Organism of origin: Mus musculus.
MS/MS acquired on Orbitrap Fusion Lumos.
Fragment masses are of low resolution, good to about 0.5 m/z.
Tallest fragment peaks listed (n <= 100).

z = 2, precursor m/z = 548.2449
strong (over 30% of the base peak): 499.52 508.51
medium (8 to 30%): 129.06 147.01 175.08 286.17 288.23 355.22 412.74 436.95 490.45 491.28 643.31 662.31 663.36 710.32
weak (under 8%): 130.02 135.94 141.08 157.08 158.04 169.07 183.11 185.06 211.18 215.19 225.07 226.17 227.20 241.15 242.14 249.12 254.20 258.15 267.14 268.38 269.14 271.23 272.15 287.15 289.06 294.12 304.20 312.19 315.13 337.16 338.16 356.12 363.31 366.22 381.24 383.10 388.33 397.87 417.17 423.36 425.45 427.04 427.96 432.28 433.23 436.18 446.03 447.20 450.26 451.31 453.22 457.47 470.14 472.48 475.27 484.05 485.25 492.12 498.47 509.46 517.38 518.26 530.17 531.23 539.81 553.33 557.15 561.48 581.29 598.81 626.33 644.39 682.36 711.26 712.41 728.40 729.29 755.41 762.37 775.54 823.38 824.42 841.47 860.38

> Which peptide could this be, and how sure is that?
#1 RES(ph)PEELR	confident

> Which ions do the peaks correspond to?
- a1+, 129.06
- y1+, 175.08
- a2+, 258.15
- b2+, 286.17
- y2+, 288.23
- b3-H3PO4+, 355.22
- b3-H3PO4+ iso1, 356.12
- y3+, 417.17
- b3-NH3+, 436.18
- b3+, 453.22
- precursor-H3PO4++, 499.52
- b5-H3PO4+, 581.29
- y5+, 643.31
- y5+ iso1, 644.39
- b5-NH3+, 662.31
- b6-H3PO4+, 710.32
- b6-H3PO4+ iso1, 711.26
- y6-H3PO4+, 712.41
- b7-H3PO4+, 823.38
- y7-H3PO4+, 841.47